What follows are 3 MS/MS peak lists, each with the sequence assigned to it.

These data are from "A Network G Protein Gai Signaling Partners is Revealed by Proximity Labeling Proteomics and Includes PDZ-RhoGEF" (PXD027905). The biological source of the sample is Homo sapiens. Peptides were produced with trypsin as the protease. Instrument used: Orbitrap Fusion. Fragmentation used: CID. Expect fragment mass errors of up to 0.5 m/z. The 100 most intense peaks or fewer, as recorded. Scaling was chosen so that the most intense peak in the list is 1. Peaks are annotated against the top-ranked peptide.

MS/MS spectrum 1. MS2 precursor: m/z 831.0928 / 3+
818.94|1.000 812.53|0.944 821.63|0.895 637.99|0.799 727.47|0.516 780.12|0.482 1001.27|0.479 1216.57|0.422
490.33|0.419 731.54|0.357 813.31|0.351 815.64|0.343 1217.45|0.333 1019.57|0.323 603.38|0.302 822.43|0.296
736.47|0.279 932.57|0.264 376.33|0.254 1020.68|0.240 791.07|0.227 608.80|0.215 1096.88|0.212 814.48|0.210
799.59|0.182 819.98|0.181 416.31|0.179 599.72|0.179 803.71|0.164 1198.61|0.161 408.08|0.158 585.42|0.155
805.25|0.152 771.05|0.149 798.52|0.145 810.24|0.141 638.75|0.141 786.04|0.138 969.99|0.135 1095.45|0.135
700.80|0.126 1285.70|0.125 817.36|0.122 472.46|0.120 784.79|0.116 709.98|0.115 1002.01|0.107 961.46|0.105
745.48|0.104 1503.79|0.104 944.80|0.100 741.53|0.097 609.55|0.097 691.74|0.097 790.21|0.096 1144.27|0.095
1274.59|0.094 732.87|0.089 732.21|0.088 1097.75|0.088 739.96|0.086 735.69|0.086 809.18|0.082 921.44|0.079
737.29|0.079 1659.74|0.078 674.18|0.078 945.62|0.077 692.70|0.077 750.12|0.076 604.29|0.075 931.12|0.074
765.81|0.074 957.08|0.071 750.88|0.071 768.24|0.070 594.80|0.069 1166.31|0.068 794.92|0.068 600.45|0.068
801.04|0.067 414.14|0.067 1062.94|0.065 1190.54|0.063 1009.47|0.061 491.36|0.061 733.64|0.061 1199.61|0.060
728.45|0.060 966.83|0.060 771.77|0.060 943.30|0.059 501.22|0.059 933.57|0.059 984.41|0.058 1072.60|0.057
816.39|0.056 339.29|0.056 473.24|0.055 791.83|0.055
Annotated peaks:
376.33	y1
490.33	y2
603.38	y3
416.31	y5(2+)
932.57	y6
1019.57	y7
1274.59	y10
637.99	y10(2+)
709.98	y12(2+)
741.53	b5
472.46	b7(2+)
1216.57	b10
608.80	b10(2+)
700.80	b12(2+)
736.47	b13(2+)
780.12	b14(2+)
1659.74	b15
944.80	b17(2+)
1001.27	b18(2+)
585.42	y3-H2O
727.47	b13-H2O(2+)
771.05	b14-H2O(2+)
821.63	b15-H2O(2+)
339.29	a1
491.36	y2+i
604.29	y3+i
933.57	y6+i
1020.68	y7+i
1217.45	b10+i
Proposed sequence: (+229.16)-HVSTSSDEGSPSASTPMINK(+229.16) selected as M+1
P(correct): 0.99

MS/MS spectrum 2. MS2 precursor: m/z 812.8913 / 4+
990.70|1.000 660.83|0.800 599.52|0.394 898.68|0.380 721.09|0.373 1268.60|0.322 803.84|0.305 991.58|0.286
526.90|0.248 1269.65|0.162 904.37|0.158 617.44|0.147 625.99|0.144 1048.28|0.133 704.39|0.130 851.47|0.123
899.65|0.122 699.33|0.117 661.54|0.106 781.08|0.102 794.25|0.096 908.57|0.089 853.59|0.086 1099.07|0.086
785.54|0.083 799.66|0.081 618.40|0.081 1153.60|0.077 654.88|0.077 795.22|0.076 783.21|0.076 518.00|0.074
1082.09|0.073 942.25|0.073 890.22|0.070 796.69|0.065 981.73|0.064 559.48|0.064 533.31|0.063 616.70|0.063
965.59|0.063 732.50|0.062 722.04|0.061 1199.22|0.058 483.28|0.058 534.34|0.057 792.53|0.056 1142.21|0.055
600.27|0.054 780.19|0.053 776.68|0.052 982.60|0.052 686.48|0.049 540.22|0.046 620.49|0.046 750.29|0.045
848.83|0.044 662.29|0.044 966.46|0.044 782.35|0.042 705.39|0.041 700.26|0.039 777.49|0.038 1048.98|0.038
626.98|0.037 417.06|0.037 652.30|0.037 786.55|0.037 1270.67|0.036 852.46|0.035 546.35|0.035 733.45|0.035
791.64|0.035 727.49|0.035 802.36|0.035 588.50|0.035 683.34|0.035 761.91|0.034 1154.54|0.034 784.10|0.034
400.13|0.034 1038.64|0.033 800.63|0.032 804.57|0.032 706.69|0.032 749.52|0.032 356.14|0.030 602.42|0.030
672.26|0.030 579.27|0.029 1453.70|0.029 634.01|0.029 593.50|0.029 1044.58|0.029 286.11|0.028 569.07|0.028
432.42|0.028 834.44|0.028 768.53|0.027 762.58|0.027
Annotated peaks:
432.42	y4
620.49	y6
721.09	y14(2+)
785.54	y15(2+)
898.68	y17(2+)
599.52	y17(3+)
990.70	y19(2+)
660.83	y19(3+)
1048.28	y20(2+)
699.33	y20(3+)
1142.21	y22(2+)
1199.22	y23(2+)
546.35	b4
617.44	b5
704.39	b6
851.47	b7
965.59	b8
526.90	b9(2+)
1153.60	b10
1268.60	b11
904.37	b16(2+)
705.39	b6+i
852.46	b7+i
966.46	b8+i
1154.54	b10+i
1269.65	b11+i
Proposed sequence: (+229.16)-TGASASFNSTDPSPEEPPAPSHPHTSSLGR selected as M+1
P(correct): 0.98

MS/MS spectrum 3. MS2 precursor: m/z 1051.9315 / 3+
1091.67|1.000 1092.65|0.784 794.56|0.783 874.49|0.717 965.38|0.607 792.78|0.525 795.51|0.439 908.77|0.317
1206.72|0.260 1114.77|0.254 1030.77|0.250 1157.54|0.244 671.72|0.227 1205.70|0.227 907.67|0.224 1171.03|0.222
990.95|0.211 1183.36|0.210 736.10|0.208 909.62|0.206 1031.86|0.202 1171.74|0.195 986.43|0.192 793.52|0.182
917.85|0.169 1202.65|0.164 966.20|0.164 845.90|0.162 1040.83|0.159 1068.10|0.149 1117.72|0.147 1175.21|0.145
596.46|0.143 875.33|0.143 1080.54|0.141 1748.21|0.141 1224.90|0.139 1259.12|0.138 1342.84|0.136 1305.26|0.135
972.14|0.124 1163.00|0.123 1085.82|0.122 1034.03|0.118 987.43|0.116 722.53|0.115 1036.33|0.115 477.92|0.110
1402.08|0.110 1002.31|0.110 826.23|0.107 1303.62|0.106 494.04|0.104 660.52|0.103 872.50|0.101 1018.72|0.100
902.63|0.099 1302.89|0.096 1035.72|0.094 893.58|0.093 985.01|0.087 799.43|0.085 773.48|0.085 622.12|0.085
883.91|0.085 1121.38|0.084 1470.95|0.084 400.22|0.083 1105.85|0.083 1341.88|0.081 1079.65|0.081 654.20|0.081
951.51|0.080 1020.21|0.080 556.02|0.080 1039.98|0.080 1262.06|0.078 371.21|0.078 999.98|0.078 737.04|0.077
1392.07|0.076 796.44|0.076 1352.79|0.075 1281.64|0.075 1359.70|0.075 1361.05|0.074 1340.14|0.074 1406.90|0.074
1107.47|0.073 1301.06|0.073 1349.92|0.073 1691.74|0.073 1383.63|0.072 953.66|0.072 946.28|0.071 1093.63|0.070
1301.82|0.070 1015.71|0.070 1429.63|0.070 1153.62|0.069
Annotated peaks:
371.21	y3
596.46	y5
794.56	y7
907.67	y8
1091.67	y10
1205.70	y11
1303.62	y23(2+)
400.22	b2
660.52	b4
773.48	b5
1015.71	b7
1341.88	b10
1470.95	b11
792.78	b12(2+)
874.49	b13(2+)
917.85	b14(2+)
1079.65	b17(2+)
908.77	b14-H2O(2+)
965.38	b15-H2O(2+)
795.51	y7+i
1092.65	y10+i
Proposed sequence: (+229.16)-AVFLLQNNLVELYSLNPSLPTPQPVR selected as M+2
P(correct): 0.95